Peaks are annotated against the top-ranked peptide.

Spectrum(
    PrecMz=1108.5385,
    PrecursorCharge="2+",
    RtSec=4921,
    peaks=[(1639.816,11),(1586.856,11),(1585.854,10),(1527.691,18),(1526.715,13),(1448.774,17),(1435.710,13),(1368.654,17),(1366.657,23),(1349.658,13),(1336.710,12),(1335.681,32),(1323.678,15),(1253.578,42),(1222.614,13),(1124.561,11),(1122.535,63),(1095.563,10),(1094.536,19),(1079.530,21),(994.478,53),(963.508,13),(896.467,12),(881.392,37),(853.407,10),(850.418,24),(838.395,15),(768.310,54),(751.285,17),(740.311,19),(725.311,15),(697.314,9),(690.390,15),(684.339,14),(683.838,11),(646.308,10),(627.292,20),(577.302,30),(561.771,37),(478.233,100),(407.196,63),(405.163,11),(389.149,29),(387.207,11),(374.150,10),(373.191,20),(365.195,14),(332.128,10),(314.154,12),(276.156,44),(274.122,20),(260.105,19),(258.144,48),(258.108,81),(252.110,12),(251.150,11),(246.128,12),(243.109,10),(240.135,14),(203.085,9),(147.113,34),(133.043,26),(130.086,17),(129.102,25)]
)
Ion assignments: 147.113 -> y1; 276.156 -> y2; 407.196 -> y3; 478.233 -> y4; 577.302 -> y5; 690.390 -> y6; 850.418 -> y7; 963.508 -> y8; 1094.536 -> y9; 1335.681 -> y11; 1448.774 -> y12; 258.108 -> b2; 389.149 -> b3; 768.310 -> b6; 881.392 -> b7; 994.478 -> b8; 1122.535 -> b9; 561.771 -> b9++; 1253.578 -> b10; 627.292 -> b10++; 1366.657 -> b11; 683.838 -> b11++; 129.102 -> y1-H2O; 130.086 -> y1-NH3; 258.144 -> y2-H2O; 751.285 -> b6-NH3; 740.311 -> a6; 203.085 -> int. AM; 243.109 -> int. QN; 246.128 -> int. LC(cam)-CO; 251.150 -> int. HL; 252.110 -> int. NH; 260.105 -> int. MQ; 274.122 -> int. LC(cam); 332.128 -> int. AME; 365.195 -> int. NHL; 373.191 -> int. LQM; 374.150 -> int. MQN; 387.207 -> int. LC(cam)L; 405.163 -> int. MLC(cam); 133.043 -> imm(C(cam)); 684.339 -> b11++ iso1
Peptide call: (carb)-DVMQNHLLQMLC(cam)LVAMEK
How sure: very strong, 99%
Lower-ranked matches: none in contention
Mods: carbamylation on the N-terminus and carbamidomethylation on C12; Calculated mass: 2215.0622 Da; Protein: Glucose-6-phosphate 1-dehydrogenase (G6PD, P11413); Position in protein: 258-275; Taxon: Homo sapiens; Order not shown by the fragments: D1-V2, Q4-H6

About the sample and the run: In terms of species, the sample is from Homo sapiens. Sample details: clinical group: histologically normal; time: adult; material: monocytes; extract: basic reversed-phase peptide fractionation; method: basic reversed-phase fractionation, LTQ Orbitrap Elite; fraction: 05. The peptides come from proteins digested with trypsin. Ion dissociation was performed by HCD.